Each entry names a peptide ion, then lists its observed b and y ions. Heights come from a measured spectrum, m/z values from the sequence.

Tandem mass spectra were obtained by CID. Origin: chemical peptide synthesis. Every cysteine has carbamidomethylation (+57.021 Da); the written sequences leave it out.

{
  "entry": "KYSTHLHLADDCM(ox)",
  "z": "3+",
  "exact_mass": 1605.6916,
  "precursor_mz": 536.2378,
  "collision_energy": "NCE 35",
  "mz": [166.053,190.102,292.166,309.156,326.084,379.198,434.227,439.163,441.111,480.245,556.138,564.234,583.801,617.304,627.175,641.315,658.274,721.330,730.388,739.806,740.259,867.447,877.318,980.531,990.402,1051.568,1127.461,1166.595,1228.509,1281.622,1315.541],
  "h": [8,1,1,2,5,1,3,2,2,4,2,1,6,3,3,18,3,100,8,19,10,1,1,1,1,1,1,1,1,1,1],
  "label": ["y1","b3++","b2","b5++","y2","b3","b7++","y7++","y3","b4","y4","y9++","b10++","b5","y5","b11++","y11++","b12++","b6","y12++","y6","b7","y7","b8","y8","b9","y9","b10","y10","b11","y11"]
}

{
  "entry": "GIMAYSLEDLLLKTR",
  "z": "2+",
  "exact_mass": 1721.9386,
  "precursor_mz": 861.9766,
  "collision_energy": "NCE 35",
  "mz": [276.167,302.153,373.190,404.262,429.774,494.295,517.346,536.254,550.837,594.353,623.286,630.430,675.885,711.404,724.397,736.370,743.514,776.924,833.466,858.541,865.412,980.439,987.583,1093.523,1100.667,1187.699,1206.608,1319.692,1350.763,1421.800,1447.786,1548.834,1552.840],
  "h": [7,7,9,19,1,1,29,5,1,8,6,23,26,34,1,4,65,59,5,1,1,10,63,8,42,100,8,4,41,14,1,4,4],
  "label": ["y2","b3","b4","y3","y7++","y8++","y4","b5","y9++","y10++","b6","y5","y11++","y12++","b13++","b7","y6","y13++","y14++","y7","b8","b9","y8","b10","y9","y10","b11","b12","y11","y12","b13","b14","y13"]
}

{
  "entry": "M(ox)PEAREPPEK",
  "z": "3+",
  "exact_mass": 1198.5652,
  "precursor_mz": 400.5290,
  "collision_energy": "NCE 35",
  "mz": [147.113,187.108,235.634,245.095,276.155,300.155,301.142,365.663,373.208,374.138,378.206,413.725,414.189,445.175,462.716,470.261,478.246,526.772,527.237,599.304,601.276,730.319,826.442,827.372,924.424],
  "h": [7,1,9,5,1,1,1,10,22,11,3,28,14,1,2,21,20,89,100,1,1,1,1,1,1],
  "label": ["y1","y3++","y4++","b2","y2","y5++","b5++","b6++","y3","b3","y6++","y7++","b7++","b4","b8++","y4","y8++","y9++","b9++","y5","b5","b6","y7","b7","b8"]
}

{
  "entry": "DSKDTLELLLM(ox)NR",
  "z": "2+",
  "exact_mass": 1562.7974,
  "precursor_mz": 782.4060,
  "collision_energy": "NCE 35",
  "mz": [289.162,330.664,331.161,388.228,436.197,446.188,508.269,509.292,547.236,549.281,617.329,638.329,660.320,662.365,681.376,724.893,775.449,789.362,902.447,904.492,1015.531,1017.576,1118.624,1128.615,1233.651,1275.650,1361.746,1389.693,1448.778],
  "h": [9,1,5,1,31,16,1,1,7,67,2,1,24,53,22,100,45,5,25,68,37,29,31,21,37,6,1,5,1],
  "label": ["y2","b6++","b3","y6++","y3","b4","b9++","y8++","b5","y4","y10++","b11++","b6","y5","y11++","y12++","y6","b7","b8","y7","b9","y8","y9","b10","y10","b11","y11","b12","y12"]
}

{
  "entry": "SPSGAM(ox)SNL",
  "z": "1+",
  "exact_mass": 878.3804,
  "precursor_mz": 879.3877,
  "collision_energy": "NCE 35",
  "mz": [246.145,272.124,329.146,333.177,400.183,480.212,547.218,551.249,608.271,634.250,695.303,748.293,792.356],
  "h": [1,2,2,4,28,45,58,11,32,42,77,100,27],
  "label": ["y2","b3","b4","y3","b5","y4","b6","y5","y6","b7","y7","b8","y8"]
}